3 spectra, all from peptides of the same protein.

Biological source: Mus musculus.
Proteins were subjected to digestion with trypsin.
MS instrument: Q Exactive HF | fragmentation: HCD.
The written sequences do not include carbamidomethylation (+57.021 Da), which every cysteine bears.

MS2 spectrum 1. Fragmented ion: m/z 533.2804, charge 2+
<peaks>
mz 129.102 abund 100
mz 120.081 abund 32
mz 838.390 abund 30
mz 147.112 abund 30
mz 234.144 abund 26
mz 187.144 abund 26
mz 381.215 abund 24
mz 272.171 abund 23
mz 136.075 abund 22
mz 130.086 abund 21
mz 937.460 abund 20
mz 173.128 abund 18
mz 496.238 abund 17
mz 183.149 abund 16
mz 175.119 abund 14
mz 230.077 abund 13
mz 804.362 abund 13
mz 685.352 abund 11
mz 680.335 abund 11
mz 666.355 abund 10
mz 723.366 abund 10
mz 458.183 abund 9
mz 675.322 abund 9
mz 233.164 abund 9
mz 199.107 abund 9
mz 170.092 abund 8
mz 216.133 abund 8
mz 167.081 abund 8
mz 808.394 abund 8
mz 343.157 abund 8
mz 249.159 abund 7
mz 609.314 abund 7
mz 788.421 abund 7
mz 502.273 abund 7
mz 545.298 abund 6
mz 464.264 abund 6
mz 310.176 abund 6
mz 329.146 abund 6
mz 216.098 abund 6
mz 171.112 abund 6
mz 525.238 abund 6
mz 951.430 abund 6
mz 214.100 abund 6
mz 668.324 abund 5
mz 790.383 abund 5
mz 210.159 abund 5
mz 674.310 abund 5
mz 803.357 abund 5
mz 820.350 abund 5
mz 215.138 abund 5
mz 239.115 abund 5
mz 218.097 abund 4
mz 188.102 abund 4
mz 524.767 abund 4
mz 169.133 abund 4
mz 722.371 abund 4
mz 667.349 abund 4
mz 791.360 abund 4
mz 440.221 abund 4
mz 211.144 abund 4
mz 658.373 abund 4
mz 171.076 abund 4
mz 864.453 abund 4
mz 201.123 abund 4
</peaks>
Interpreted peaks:
* 147.112 = y1+ +K
* 234.144 = y2+ +S
* 381.215 = y3+ +F
* 496.238 = y4+ +D
* 723.366 = y6+ +NI
* 838.390 = y7+ +D
* 937.460 = y8+ +V
* 685.352 = b6+
* 129.102 = y1-H2O+
* 130.086 = y1-NH3+
* 216.133 = y2-H2O+
* 210.159 = b2-H2O+
* 211.144 = b2-NH3+
* 668.324 = b6-NH3+
* 524.767 = precursor-NH3++
* 329.146 = internal VDN
* 343.157 = internal DNI
* 120.081 = imm F
Plausible peptides:
#1 KVDNIDFSK - 0.99

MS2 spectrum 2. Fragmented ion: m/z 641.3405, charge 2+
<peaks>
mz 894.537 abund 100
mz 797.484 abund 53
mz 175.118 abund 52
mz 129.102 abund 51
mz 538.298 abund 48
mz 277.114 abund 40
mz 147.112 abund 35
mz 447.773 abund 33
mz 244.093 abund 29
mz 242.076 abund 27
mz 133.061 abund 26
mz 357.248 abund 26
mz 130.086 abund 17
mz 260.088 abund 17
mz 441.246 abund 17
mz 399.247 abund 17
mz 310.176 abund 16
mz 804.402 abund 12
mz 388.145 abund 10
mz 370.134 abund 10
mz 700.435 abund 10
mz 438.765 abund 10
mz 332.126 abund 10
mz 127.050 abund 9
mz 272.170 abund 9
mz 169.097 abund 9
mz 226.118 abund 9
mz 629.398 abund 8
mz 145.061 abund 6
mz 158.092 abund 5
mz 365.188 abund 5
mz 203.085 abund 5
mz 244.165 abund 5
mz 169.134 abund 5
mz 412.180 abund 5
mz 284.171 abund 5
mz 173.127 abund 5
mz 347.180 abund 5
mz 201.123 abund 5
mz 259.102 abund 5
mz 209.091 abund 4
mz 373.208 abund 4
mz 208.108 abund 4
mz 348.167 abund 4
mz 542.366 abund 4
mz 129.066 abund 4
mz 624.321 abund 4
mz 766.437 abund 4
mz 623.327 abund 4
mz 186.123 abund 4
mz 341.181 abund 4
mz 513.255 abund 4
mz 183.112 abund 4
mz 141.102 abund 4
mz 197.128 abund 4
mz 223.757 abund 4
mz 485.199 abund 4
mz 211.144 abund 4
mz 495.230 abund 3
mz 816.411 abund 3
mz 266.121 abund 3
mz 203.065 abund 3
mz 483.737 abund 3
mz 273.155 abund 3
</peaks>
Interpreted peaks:
* 147.112 = y1+ +K
* 357.248 = y3+ +PL
* 542.366 = y5+ +GK
* 629.398 = y6+ +S
* 700.435 = y7+ +A
* 797.484 = y8+ +P
* 399.247 = y8++
* 894.537 = y9+ +P
* 447.773 = y9++
* 145.061 = b2+ +GS
* 260.088 = b3+ +D
* 388.145 = b4+ +Q
* 485.199 = b5+ +P
* 129.102 = y1-H2O+
* 130.086 = y1-NH3+
* 438.765 = y9-H2O++
* 127.050 = b2-H2O+
* 242.076 = b3-H2O+
* 370.134 = b4-H2O+
* 141.102 = internal PA-CO
* 169.097 = internal PA
* 186.123 = internal GK
* 203.065 = internal SD
* 211.144 = internal PL
* 226.118 = internal QP
* 244.093 = internal DQ
* 273.155 = internal SGK
* 441.246 = internal PASGK
* 538.298 = internal PPASGK
Plausible peptides:
#1 GSDQPPASGKPLK - 0.99

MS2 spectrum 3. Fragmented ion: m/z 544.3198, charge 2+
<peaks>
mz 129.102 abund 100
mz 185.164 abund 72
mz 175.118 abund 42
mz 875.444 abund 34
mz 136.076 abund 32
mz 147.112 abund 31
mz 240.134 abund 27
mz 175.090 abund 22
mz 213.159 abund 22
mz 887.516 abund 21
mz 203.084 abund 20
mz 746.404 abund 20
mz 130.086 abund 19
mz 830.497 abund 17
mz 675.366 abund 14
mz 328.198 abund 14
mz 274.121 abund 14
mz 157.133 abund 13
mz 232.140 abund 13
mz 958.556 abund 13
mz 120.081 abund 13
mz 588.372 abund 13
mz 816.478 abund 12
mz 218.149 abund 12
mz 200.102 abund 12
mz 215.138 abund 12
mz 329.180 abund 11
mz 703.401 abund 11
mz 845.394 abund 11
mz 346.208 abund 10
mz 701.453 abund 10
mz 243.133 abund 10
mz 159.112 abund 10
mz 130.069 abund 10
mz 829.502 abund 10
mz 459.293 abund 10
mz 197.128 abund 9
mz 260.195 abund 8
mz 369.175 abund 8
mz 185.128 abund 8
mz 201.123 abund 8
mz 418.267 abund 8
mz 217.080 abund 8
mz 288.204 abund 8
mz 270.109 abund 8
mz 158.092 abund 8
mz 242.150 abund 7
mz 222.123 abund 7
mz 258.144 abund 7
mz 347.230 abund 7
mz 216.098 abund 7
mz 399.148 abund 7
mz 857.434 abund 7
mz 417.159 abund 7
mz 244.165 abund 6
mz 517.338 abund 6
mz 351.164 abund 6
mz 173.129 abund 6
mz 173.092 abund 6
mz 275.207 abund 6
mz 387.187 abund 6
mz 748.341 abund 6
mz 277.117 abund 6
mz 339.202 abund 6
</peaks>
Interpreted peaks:
* 147.112 = y1+ +K
* 260.195 = y2+ +I
* 347.230 = y3+ +S
* 418.267 = y4+ +A
* 517.338 = y5+ +V
* 588.372 = y6+ +A
* 701.453 = y7+ +L
* 830.497 = y8+ +E
* 258.144 = b2+ +EK
* 387.187 = b3+ +E
* 129.102 = y1-H2O+
* 130.086 = y1-NH3+
* 240.134 = b2-H2O+
* 369.175 = b3-H2O+
Plausible peptides:
#1 EKELAVASIK - 0.99
Probably mixed in: VIEASEIQAK (2+), giving b2+ 213.159, y2+ 218.149, y3+ 346.208, y4+ 459.293, y6+ 675.366, y7+ 746.404, y8+ 875.444

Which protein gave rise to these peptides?
Dynein axonemal heavy chain 8 (Dnah8, Q91XQ0).